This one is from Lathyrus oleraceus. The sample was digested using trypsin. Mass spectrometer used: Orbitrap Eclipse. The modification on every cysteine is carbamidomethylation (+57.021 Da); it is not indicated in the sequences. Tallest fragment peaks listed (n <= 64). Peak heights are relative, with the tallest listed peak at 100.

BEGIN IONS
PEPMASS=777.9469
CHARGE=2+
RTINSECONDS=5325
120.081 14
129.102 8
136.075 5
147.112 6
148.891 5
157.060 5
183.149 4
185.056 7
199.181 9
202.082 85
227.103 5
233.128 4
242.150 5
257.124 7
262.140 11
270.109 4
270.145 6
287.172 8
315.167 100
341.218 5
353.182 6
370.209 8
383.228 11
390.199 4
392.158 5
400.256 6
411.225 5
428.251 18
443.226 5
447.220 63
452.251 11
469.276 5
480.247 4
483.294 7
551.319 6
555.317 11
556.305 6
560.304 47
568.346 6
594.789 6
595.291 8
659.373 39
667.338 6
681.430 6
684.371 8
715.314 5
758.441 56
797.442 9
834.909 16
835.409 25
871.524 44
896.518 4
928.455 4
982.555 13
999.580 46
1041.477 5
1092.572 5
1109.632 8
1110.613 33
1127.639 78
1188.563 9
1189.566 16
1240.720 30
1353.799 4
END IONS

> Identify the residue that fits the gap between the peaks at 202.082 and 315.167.
A gap of 113.085 fits leucine or isoleucine (L/I), residue mass 113.084.

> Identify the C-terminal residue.
The residue is lysine (K).

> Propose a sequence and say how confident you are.
SNLIQQIVVIGQDK
Match probability: 99%

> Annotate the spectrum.
| m/z | ion |
|---|---|
| 147.112 | y1 |
| 262.140 | y2 |
| 390.199 | y3 |
| 447.220 | y4 |
| 560.304 | y5 |
| 659.373 | y6 |
| 758.441 | y7 |
| 871.524 | y8 |
| 999.580 | y9 |
| 1127.639 | y10 |
| 1240.720 | y11 |
| 1353.799 | y12 |
| 202.082 | b2 |
| 315.167 | b3 |
| 428.251 | b4 |
| 556.305 | b5 |
| 684.371 | b6 |
| 797.442 | b7 |
| 896.518 | b8 |
| 129.102 | y1-H2O |
| 982.555 | y9-NH3 |
| 1109.632 | y10-H2O |
| 1110.613 | y10-NH3 |
| 555.317 | y10-H2O^2 |
| 185.056 | b2-NH3 |
| 411.225 | b4-NH3 |
| 667.338 | b6-NH3 |
| 287.172 | a3 |
| 400.256 | a4 |
| 242.150 | int(IQ) |
| 257.124 | int(QQ) |
| 341.218 | int(NLI) |
| 370.209 | int(IQQ) |
| 469.276 | int(NLIQ) |
| 483.294 | int(LIQQ) |

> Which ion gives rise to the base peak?
m/z 315.167 = b3; the first 3 residues (SNL), charge 1+.

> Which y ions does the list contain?
y1, y2, y3, y4, y5, y6, y7, y8, y9, y10, y11 and y12.